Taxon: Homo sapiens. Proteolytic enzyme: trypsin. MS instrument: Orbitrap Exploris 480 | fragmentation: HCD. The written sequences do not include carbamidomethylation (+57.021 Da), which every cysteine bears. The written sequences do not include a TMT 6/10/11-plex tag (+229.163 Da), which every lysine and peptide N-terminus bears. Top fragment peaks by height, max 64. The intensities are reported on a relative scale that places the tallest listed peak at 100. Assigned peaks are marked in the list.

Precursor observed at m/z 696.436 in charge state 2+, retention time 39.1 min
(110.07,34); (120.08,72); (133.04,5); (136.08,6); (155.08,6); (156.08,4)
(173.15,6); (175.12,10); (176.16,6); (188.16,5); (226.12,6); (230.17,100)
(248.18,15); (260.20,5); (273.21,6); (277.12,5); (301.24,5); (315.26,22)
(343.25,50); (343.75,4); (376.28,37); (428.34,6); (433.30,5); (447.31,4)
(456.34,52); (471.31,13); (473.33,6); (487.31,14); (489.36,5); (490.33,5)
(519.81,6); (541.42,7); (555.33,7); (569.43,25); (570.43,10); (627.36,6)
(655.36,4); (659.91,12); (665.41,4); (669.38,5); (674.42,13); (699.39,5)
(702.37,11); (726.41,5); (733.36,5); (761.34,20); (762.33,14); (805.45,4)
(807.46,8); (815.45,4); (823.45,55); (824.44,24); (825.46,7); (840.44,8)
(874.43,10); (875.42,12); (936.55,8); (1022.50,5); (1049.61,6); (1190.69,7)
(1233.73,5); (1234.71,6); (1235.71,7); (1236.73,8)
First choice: none found
Precursor neutral mass: 1390.857 Da